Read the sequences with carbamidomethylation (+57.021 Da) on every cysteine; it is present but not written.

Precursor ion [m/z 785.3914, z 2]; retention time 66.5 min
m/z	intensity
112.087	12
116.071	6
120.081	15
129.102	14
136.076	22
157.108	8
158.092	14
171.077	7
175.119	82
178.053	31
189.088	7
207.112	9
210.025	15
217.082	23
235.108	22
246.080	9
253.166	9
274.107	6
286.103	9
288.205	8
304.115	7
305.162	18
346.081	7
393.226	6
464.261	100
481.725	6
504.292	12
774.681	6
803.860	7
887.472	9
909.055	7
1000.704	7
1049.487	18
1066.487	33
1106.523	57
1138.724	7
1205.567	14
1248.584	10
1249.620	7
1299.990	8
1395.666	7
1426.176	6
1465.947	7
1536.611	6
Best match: YALRGSSAANDAAFR [high, 90%]
Mods: none
Chemical formula: C67H104N22O22
Calculated monoisotopic mass: 1568.7696 Da
Precursor mass error: -0.8 ppm
Matched intensity: 62%
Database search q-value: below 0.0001
Taxon: Leishmania tarentolae
Stretches of unproven order: Y1-A2, L3-R4, G5-D11, A13-F14
Peak labels: 112.087: Imm-R-NH3, 120.081: Imm-F, 136.076: Imm-Y, 157.108: y1-H2O, 158.092: y1-NH3, 175.119: y1, 207.112: a2, 235.108: b2, 305.162: y2-NH3, 393.226: y3, 464.261: y4, 504.292: b4, 1066.487: y11, 1106.523: b11, 1205.567: y12-NH3, 1395.666: b14

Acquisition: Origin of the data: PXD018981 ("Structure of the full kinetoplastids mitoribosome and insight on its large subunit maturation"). The study covers Leishmania tarentolae and Trypanosoma cruzi cruzi. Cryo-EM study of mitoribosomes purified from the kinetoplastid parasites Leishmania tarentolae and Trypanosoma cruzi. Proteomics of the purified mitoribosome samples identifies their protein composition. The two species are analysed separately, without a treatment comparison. The protein sample was treated with trypsin for digestion. Spectra were acquired by HCD fragmentation; the instrument was Q Exactive.